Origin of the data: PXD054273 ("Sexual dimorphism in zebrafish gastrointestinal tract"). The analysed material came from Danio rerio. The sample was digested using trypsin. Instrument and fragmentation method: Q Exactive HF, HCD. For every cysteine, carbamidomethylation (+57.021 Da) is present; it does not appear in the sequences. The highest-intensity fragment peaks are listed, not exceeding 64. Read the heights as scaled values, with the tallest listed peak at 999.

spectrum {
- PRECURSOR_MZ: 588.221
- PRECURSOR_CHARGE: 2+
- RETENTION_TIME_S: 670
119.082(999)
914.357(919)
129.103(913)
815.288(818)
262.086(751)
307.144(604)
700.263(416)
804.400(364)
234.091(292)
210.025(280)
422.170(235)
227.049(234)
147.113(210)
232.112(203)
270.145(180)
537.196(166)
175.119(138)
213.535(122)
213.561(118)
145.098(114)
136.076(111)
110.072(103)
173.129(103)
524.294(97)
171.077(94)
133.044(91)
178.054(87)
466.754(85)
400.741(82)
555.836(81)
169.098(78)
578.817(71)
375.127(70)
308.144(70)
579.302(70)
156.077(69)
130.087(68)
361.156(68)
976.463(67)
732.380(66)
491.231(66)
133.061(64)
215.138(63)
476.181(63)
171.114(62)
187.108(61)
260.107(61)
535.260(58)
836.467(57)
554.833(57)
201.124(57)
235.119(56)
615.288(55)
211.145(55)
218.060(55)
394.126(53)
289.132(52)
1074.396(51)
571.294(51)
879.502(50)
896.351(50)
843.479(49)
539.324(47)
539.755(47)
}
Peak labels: 129.103: y1-18, 130.087: y1-17, 133.044: immonium C(cam), 136.076: immonium Y, 147.113: y1, 232.112: internal CV-28, 234.091: a2, 260.107: internal CV, 262.086: b2, 289.132: y2-18, 307.144: y2, 361.156: b3, 394.126: internal DYD, 422.170: y3, 476.181: b4, 537.196: y4, 700.263: y5, 815.288: y6, 896.351: y7-18, 914.357: y7, 1074.396: y8
Possible identities:
1. TCVDYDDCK (confidence 99%)
PTMs: only the fixed ones
Molecular formula: C46H70N12O20S2
Matched intensity: 56%
Backbone bonds with an ion: 8 of 8
Source protein: Low-density lipoprotein receptor-related protein 2 (lrp2b, A0A8M9Q8X3)
Protein's organism: Danio rerio
Neutral mass: 1174.427 Da